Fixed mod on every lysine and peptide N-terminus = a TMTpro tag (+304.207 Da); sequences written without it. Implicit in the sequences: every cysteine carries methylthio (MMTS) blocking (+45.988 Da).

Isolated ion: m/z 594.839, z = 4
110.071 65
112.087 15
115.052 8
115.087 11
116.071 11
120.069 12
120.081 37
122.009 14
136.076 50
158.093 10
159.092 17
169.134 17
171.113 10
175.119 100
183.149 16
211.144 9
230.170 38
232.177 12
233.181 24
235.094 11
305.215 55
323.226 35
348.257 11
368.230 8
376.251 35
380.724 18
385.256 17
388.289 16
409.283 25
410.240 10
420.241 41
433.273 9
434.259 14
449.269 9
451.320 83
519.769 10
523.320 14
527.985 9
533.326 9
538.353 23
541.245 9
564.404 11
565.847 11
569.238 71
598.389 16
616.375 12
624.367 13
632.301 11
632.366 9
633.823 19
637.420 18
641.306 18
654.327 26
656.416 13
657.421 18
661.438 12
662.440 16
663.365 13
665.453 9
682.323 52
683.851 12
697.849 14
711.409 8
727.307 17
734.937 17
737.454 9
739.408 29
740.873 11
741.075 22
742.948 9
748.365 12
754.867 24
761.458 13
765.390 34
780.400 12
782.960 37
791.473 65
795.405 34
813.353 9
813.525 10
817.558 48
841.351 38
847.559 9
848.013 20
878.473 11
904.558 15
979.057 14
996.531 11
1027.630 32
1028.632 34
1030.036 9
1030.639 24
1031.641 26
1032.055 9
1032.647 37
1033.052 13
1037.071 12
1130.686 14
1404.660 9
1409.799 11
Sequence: DCILPPTRPTDKPLR
Estimated probability: 0.99
Mods: only the fixed ones; Monoisotopic mass: 2375.3314 Da; Explained intensity: 34%; Specificity: one end was not made by the enzyme; Order taken from the database: P6-R8, P9-D11, P13-L14
Peak assignments: y1 = 175.119; b2 = 569.238; y11++ = 791.473; tag ion = 305.215; b3 = 682.323; y4 = 817.558; b1 = 420.241; y11-NH3++ = 782.960; b4 = 795.405; a3 = 654.327; y4++ = 409.283; y12++ = 848.013; y3 = 385.256; y13++ = 904.558; Imm-R-NH3 = 112.087; y7 = 1130.686; y14++ = 979.057; b11++ = 780.400; y7++ = 565.847; y1-NH3 = 158.093; y11+++ = 527.985; a2 = 541.245; y10++ = 742.948; y3-NH3 = 368.230

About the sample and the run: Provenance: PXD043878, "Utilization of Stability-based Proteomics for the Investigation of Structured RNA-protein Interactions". The sample analysed here came from Homo sapiens. Experimental condition: strain: LNCaP; material: nuclear lysate. Digest: trypsin. Spectra were acquired by HCD fragmentation; the instrument was Orbitrap Exploris 480.